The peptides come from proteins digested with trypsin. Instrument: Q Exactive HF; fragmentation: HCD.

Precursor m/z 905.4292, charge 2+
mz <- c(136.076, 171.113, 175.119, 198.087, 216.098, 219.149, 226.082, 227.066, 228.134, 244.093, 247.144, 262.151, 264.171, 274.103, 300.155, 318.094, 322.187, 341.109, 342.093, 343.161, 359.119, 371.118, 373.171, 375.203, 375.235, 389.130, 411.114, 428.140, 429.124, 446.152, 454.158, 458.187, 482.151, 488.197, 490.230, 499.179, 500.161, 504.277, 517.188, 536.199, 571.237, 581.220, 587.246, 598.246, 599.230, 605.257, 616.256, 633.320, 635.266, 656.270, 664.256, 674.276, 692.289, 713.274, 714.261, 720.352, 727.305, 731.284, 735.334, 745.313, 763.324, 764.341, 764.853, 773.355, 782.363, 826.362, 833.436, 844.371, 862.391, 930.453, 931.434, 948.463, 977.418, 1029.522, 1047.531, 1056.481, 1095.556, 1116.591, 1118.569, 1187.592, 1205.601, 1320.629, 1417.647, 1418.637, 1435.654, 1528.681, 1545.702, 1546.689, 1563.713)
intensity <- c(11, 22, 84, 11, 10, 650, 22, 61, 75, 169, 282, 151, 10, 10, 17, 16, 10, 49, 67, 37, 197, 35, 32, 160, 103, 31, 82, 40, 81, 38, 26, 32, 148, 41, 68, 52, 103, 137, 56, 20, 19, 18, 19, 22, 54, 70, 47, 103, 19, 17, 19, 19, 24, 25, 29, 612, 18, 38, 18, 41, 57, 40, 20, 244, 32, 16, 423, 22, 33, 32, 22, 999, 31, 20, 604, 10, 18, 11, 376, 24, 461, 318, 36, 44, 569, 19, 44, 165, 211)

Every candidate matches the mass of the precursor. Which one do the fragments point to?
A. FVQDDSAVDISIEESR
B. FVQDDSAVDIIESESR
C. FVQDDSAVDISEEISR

Choice C, FVQDDSAVDISEEISR.

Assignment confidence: 0.99
Annotation: 171.11 is internal AV | 175.12 is y1 | 216.10 is internal QD-CO | 219.15 is a2 | 228.13 is internal VQ | 244.09 is internal QD | 247.14 is b2 | 262.15 is y2 | 274.10 is internal DSA | 318.09 is internal DDS | 343.16 is internal VQD | 359.12 is internal QDD | 373.17 is internal DSAV | 375.20 is b3 | 375.24 is y3 | 389.13 is internal DDSA | 446.15 is internal QDDS | 458.19 is internal VQDD | 490.23 is b4 | 504.28 is y4 | 587.25 is b5-H2O | 605.26 is b5 | 633.32 is y5 | 674.28 is b6-H2O | 692.29 is b6 | 720.35 is y6 | 735.33 is a7 | 745.31 is b7-H2O | 763.32 is b7 | 773.36 is y14-H2O^2+ | 782.36 is y14^2+ | 833.44 is y7 | 862.39 is b8 | 930.45 is y8-H2O | 931.43 is y8-NH3 | 948.46 is y8 | 977.42 is b9 | 1029.52 is y9-H2O | 1047.53 is y9 | 1118.57 is y10 | 1187.59 is y11-H2O | 1205.60 is y11 | 1320.63 is y12 | 1417.65 is y13-H2O | 1418.64 is y13-NH3 | 1435.65 is y13 | 1545.70 is y14-H2O | 1546.69 is y14-NH3 | 1563.71 is y14